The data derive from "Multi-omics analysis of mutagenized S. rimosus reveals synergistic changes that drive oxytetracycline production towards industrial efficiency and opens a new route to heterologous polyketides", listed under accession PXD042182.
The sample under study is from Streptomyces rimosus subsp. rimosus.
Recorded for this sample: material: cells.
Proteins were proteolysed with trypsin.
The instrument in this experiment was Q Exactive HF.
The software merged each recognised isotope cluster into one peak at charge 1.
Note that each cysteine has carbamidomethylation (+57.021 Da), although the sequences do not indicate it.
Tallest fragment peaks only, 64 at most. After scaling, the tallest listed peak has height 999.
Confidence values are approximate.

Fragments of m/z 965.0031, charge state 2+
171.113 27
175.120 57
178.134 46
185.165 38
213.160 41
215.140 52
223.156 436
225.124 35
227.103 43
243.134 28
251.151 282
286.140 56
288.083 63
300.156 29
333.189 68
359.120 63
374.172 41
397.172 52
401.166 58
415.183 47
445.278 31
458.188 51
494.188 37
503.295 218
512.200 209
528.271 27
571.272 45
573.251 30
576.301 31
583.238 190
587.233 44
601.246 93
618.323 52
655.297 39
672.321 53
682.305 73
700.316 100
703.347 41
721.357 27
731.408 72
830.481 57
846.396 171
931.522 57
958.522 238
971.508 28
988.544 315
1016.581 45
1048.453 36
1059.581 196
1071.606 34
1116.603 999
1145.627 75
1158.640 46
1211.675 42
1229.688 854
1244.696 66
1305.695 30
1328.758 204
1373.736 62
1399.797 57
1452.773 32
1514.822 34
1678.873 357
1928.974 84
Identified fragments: [(175.120, "y1+ +R"), (333.189, "y3+ +SA"), (503.295, "y5+ +AV"), (618.323, "y6+ +D"), (731.408, "y7+ +L"), (830.481, "y8+ +V"), (931.522, "y9+ +T"), (988.544, "y10+ +G"), (1059.581, "y11+ +A"), (1116.603, "y12+ +G"), (1229.688, "y13+ +I"), (1328.758, "y14+ +V"), (1399.797, "y15+ +A"), (1514.822, "y16+ +D"), (243.134, "b2+ +EL"), (300.156, "b3+ +G"), (415.183, "b4+ +D"), (601.246, "b6+ +DA"), (700.316, "b7+ +V"), (1211.675, "y13-H2O+"), (225.124, "b2-H2O+"), (397.172, "b4-H2O+"), (512.200, "b5-H2O+"), (583.238, "b6-H2O+"), (682.305, "b7-H2O+"), (215.140, "a2+"), (573.251, "a6+"), (672.321, "a7+"), (171.113, "LG internal"), (185.165, "VI-CO internal"), (213.160, "VI internal"), (286.140, "LGD internal"), (288.083, "GDD internal"), (359.120, "GDDA internal"), (401.166, "LGDD internal")]
Match: ELGDDAVIGAGTVLDAVSAR
Estimated probability: 0.99
Mass error: +3.4 ppm
Backbone bonds with an ion: 16 of 19
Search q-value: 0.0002
From protein: KHG/KDPG aldolase (kdgA, A0ABY3YVR6)
Position in protein: 61-80
Protein's organism: Streptomyces rimosus